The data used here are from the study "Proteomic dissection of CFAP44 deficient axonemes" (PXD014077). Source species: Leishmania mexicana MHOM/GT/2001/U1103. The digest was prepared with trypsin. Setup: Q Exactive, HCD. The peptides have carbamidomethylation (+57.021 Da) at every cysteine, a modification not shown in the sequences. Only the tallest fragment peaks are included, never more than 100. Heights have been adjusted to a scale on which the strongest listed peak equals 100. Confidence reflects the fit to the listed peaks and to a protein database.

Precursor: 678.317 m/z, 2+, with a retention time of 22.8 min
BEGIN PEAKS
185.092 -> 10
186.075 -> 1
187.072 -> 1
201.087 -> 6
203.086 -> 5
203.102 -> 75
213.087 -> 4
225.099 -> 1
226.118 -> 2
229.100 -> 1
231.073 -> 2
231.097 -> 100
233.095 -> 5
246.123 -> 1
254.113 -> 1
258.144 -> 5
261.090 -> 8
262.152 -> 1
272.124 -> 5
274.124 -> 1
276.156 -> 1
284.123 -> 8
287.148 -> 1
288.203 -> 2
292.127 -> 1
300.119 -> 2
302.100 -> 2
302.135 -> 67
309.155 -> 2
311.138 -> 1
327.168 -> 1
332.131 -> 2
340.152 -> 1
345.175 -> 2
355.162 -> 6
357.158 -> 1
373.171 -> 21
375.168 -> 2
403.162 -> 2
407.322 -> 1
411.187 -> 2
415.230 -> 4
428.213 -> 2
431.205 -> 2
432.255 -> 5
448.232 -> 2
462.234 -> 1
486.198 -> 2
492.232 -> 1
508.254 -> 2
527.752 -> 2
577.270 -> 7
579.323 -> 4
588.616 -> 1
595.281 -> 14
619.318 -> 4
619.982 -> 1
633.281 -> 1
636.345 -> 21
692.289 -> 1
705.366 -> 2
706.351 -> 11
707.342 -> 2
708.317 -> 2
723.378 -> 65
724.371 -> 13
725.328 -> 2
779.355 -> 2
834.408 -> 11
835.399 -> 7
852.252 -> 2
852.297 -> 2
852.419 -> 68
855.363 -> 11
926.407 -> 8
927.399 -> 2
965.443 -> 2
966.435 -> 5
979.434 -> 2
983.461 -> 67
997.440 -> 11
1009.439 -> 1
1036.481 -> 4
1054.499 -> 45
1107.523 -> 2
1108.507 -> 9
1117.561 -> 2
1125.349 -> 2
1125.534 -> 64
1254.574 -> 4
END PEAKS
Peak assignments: 276.156 = y2 +EK, 432.255 = y3 +R, 579.323 = y4 +F, 636.345 = y5 +G, 723.378 = y6 +S, 852.419 = y7 +E, 983.461 = y8 +M, 492.232 = y8^2, 1054.499 = y9 +A, 527.752 = y9^2, 1125.534 = y10 +A, 1254.574 = y11 +E, 231.097 = b2 +TE, 302.135 = b3 +A, 373.171 = b4 +A, 258.144 = y2-18, 415.230 = y3-17, 619.318 = y5-17, 705.366 = y6-18, 706.351 = y6-17, 834.408 = y7-18, 835.399 = y7-17, 965.443 = y8-18, 966.435 = y8-17, 1036.481 = y9-18, 1107.523 = y10-18, 1108.507 = y10-17, 213.087 = b2-18, 284.123 = b3-18, 355.162 = b4-18, 486.198 = b5-18, 203.102 = a2, 345.175 = a4, 201.087 = EA internal, 203.086 = AM internal, 233.095 = ME-28 internal, 254.113 = EAA-18 internal, 261.090 = ME internal, 272.124 = EAA internal, 274.124 = AAM internal, 292.127 = SGF internal, 403.162 = EAAM internal, 448.232 = SGFR internal
Top hit: TEAAMESGFREK, probability 0.99
Modified residues: none | Elemental formula: C56H90N16O21S | Share of listed intensity explained: 84% | Bond coverage: 10 of 11 | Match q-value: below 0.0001 | Protein: Uncharacterized protein (LMXM_23_0080, E9AW08) | Neutral mass: 1354.619 Da | Order not shown by the fragments: E11-K12